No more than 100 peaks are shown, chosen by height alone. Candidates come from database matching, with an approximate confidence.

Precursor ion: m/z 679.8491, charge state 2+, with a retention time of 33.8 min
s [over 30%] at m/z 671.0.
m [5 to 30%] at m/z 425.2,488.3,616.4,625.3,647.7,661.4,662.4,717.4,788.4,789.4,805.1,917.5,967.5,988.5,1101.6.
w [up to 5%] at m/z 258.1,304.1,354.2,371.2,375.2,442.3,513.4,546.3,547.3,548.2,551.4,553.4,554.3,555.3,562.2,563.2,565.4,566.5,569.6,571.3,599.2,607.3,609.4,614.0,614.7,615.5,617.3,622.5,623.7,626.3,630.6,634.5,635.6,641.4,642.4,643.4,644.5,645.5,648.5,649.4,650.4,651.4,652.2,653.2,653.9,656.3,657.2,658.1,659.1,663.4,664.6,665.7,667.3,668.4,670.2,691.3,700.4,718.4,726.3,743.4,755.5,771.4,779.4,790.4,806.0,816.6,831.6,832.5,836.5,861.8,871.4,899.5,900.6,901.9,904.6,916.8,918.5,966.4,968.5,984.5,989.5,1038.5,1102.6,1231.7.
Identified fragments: 304.1 -> y2 | 375.2 -> y3 | 488.3 -> y4 | 616.4 -> y5 | 717.4 -> y6 | 788.4 -> y7 | 917.5 -> y8 | 988.5 -> y9 | 1101.6 -> y10 | 551.4 -> y10++ | 371.2 -> b3 | 571.3 -> b5 | 642.4 -> b6 | 899.5 -> y8-H2O | 354.2 -> b3-NH3 | 425.2 -> b4-NH3 | 553.4 -> b5-H2O | 554.3 -> b5-NH3 | 625.3 -> b6-NH3 | 726.3 -> b7-NH3 | 967.5 -> b9-NH3 | 671.0 -> parent-H2O++ | 555.3 -> b5-NH3 13C | 617.3 -> y5 13C | 626.3 -> b6-NH3 13C | 718.4 -> y6 13C | 789.4 -> y7 13C | 900.6 -> y8-H2O 13C | 918.5 -> y8 13C | 968.5 -> b9-NH3 13C | 989.5 -> y9 13C | 1102.6 -> y10 13C
ID: QELAEATQLAER
Assignment confidence: 0.99
Modifications: none
Calculated mass: 1357.6838 Da
Intensity explained: 56%
Backbone bonds with an ion: 9 of 11
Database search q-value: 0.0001
Protein match: Uncharacterized protein (CHLRE_12g510034v5, A0A2K3D2L9)
Protein positions: 132-143
Taxon: Chlamydomonas reinhardtii
Measured neutral mass: 1357.684 Da
Order not shown by the fragments: Q1-E2, E11-R12

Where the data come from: Taxon: Chlamydomonas reinhardtii. Native lysis (liquid N2 grinding, freeze-thaw, NP40 buffer, sonication) or CelLytic PN nuclear extraction; SEC (BioSep-SEC-s4000) or mixed-bed ion exchange (PolyWAX-PolyWAX-PolyCAT); trypsin digestion (SP3 or in solution); C18 desalting; 75 min topspeed CID LC-MS/MS on Orbitrap Fusion or Fusion Lumos. The sample: run type: fraction series; material: whole cells; fraction: 50. Digestion of the proteins employed trypsin. Fragmentation | CID. The fragment scans are low resolution (about ±0.5 m/z).